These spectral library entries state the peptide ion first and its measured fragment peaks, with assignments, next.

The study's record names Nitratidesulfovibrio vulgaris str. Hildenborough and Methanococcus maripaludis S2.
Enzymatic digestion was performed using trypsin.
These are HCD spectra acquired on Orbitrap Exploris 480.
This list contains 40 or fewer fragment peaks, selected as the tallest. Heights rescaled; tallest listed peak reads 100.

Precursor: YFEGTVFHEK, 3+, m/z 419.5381
102.055 3.9 Imm-E; 110.071 5.7 Imm-H; 116.071 6.6; 119.049 4.7; 120.081 55.2 Imm-F; 129.102 5.2 y1-18; 130.087 4.1 y1-17; 136.076 100.0 Imm-Y; 143.082 6.7; 147.113 9.7 y1
161.092 9.0; 175.119 20.0; 189.088 6.0; 249.124 19.2 int. FE-28; 258.146 5.2 y2-18; 267.110 6.0 int. HE; 276.155 6.1 y2; 277.120 9.4 int. FE; 283.145 26.2 a2; 285.136 8.4 int. FH
311.141 4.3 b2; 323.173 5.0; 341.182 4.5; 392.179 4.2; 401.230 4.2; 402.213 4.8; 409.214 5.0 y7^2; 413.215 20.3 y3; 414.167 4.7; 423.261 4.4
464.731 14.3 y8-18^2; 538.287 11.3; 542.273 5.7 y4-18; 560.284 33.6 y4; 651.373 23.1; 659.353 11.6 y5; 671.313 4.2; 760.400 4.8 y6; 817.421 25.4 y7; 946.467 7.0 y8
Conf.: 99%

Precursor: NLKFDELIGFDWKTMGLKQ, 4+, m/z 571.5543
102.056 8.6 Imm-E; 120.081 24.9 Imm-F; 129.103 100.0; 130.050 13.7 y1-17; 143.119 7.1; 147.077 32.3 y1; 159.092 18.7 Imm-W; 177.102 20.3 int. GF-28; 200.139 15.3 a2; 205.099 10.0 int. GF
228.136 7.6 b2; 242.187 8.1 int. LK; 275.172 20.6 y2; 320.125 13.8 int. GFD; 392.146 10.7 int. FDE; 445.279 14.0 y4; 496.275 20.3 y8^2; 520.242 8.9 int. KFDE; 531.297 14.3; 549.329 8.8
553.791 12.9 y9^2; 554.291 16.0 y9^2 M+1; 618.326 8.4 b5; 627.318 16.7 y10^2; 633.318 18.8; 646.829 8.0 b11^2; 655.832 79.4 y11^2; 672.882 11.4; 677.369 21.7 y6; 712.375 23.3 y12^2
730.341 7.7 b6-17; 736.421 6.8; 747.369 59.1 b6; 756.393 8.9; 805.457 15.6 y7; 843.444 8.4; 860.455 52.4 b7; 991.541 10.0 y8; 1036.497 12.6; 1106.566 8.5 y9
Conf.: 99%

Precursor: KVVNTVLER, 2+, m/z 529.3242
101.108 5.3 a1; 102.056 2.3 Imm-E; 129.102 67.5; 130.087 2.0; 147.114 3.8; 169.135 2.4; 175.119 8.3 y1; 183.150 14.4; 200.177 3.4 a2; 210.161 2.8 b2-18
211.145 5.0 b2-17; 228.171 8.3 b2; 244.166 3.1; 258.146 2.6; 309.230 2.6 b3-18; 310.215 1.9 b3-17; 327.241 4.1 b3; 417.246 5.6 y3; 424.254 2.1 b4-17; 463.255 1.9
472.259 16.0; 512.300 1.8; 516.315 7.1 y4; 520.311 4.8; 520.810 15.6 precursor-17^2; 617.362 11.9 y5; 714.388 2.6; 731.406 38.0 y6; 747.394 5.5; 781.454 4.5
782.470 1.9; 812.467 1.8 y7-18; 813.454 3.8 y7-17; 830.475 100.0 y7; 846.463 4.5; 910.506 2.6; 929.542 43.0 y8; 939.533 3.3; 940.524 2.3; 943.519 3.6
Conf.: 99%

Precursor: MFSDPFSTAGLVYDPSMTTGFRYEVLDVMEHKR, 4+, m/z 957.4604
104.053 6.0 Imm-M; 120.081 7.5 Imm-F; 129.103 4.7; 136.076 13.5 Imm-Y; 175.120 9.6 y1; 217.135 6.2 int. PF-28; 242.152 4.0 int. AGL; 245.129 5.2 int. PF; 251.123 26.0 a2; 270.183 4.0 int. GLV
279.120 11.9 b2; 332.164 5.3 int. PFS; 378.169 4.9 int. VYD; 440.278 3.9 y3; 481.177 10.7 b4; 674.353 4.6; 700.358 4.9 y5; 725.294 4.5 b6; 766.050 23.8 y19^3; 773.424 5.7
799.428 9.7 y6; 858.749 4.2 y21^3; 890.469 4.5; 891.775 4.1 y22^3; 914.451 5.3 y7; 940.481 8.4 y15^2; 948.483 3.8 y24^3; 991.007 10.7 y16^2; 1041.440 10.2 b10; 1056.533 6.9 y17^2
1100.049 8.9 y18^2; 1116.220 6.7 y29^3; 1148.571 100.0 y19^2; 1150.059 15.6; 1154.532 8.8 b11; 1206.085 27.8 y20^2; 1253.599 4.2 b12; 1287.620 48.7 y21^2; 1337.155 20.1 y22^2; 1422.212 11.2 y24^2
Conf.: 99%